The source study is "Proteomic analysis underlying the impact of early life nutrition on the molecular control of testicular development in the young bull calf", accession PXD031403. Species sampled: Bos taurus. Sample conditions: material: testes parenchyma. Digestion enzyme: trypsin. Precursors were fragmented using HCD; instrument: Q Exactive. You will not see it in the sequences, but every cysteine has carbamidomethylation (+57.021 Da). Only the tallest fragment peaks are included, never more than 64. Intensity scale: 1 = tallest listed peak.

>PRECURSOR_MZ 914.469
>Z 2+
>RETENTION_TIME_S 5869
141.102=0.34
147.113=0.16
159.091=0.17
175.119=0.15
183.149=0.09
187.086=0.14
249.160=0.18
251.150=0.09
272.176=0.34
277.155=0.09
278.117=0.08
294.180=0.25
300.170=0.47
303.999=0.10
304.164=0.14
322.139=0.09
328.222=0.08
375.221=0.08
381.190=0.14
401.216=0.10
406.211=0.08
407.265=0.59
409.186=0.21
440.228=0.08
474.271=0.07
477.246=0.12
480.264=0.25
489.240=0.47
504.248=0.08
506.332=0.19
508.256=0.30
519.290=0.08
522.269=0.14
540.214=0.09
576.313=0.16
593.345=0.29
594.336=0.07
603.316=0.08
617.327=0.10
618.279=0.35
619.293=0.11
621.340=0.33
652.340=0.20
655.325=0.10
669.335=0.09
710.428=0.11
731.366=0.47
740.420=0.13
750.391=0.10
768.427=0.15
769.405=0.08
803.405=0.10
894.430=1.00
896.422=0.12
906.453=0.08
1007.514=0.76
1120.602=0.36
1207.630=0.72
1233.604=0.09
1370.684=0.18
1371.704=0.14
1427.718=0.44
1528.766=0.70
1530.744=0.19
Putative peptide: LWTGYSLLYLEGQER (confident)
PTMs: none
Chemical formula: C85H126N20O25
Theoretical neutral mass: 1826.9203 Da
Explained intensity: 53%
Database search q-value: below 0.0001
From protein: Collagen alpha-4(IV) chain (COL4A4, Q29442)
Location: 250-264
Species: Bos taurus
Interpreted peaks: y7 at 894.430, y8 at 1007.514, y10 at 1207.630, y13 at 1528.766, b2 at 300.170, y6 at 731.366, y4 at 489.240, y12 at 1427.718, y9 at 1120.602, y5 at 618.279, a2 at 272.176, y11 at 1370.684, internal-LY-CO at 249.160, imm(W) at 159.091, y1 at 175.119, y2 at 304.164, b7-H2O at 803.405, b3 at 401.216, internal-TGY at 322.139, internal-LY at 277.155, b4-H2O at 440.228